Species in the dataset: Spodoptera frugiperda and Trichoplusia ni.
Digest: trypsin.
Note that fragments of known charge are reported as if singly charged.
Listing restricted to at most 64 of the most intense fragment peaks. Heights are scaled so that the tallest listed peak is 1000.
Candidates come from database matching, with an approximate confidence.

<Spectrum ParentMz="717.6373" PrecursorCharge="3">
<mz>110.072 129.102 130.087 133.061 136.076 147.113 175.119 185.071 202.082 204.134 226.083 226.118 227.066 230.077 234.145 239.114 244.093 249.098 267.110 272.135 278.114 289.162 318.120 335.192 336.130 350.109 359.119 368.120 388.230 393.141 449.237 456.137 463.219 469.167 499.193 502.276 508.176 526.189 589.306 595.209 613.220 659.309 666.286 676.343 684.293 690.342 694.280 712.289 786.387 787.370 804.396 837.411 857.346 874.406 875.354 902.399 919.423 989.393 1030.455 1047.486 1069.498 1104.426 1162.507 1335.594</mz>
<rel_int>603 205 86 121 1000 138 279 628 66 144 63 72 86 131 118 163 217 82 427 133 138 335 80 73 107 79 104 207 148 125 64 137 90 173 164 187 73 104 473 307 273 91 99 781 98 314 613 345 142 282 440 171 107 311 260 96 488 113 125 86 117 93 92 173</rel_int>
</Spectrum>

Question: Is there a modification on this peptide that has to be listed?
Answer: None.

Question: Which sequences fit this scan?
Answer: DDHTGSVYNDQDQSSNVNR
Assignment confidence: confident, 99%

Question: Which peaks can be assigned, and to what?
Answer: 110.072: Imm-H, 136.076: Imm-Y, 175.119: y1, 202.082: internal-SN, 226.083: b4-H2O²⁺, 230.077: internal-ND, 239.114: internal-HT, 244.093: internal-DQ, 272.135: y2-NH3, 278.114: internal-YN, 289.162: y2, 350.109: b3-H2O, 359.119: internal-DQD, 368.120: b3, 388.230: y3, 393.141: internal-YND, 469.167: b4, 502.276: y4, 508.176: b5-H2O, 526.189: b5, 589.306: y5, 595.209: b6-H2O, 613.220: b6, 659.309: y6-NH3, 676.343: y6, 684.293: a7, 694.280: b7-H2O, 712.289: b7, 786.387: y7-H2O, 787.370: y7-NH3, 804.396: y7, 857.346: b8-H2O, 875.354: b8, 902.399: y8-NH3, 919.423: y8, 989.393: b9, 1030.455: y9-NH3, 1047.486: y9, 1104.426: b10, 1162.507: y10

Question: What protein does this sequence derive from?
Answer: Uncharacterized protein LOC118261877 (LOC118261877, A0A9R0E1E9, Spodoptera frugiperda), residues 587 to 605.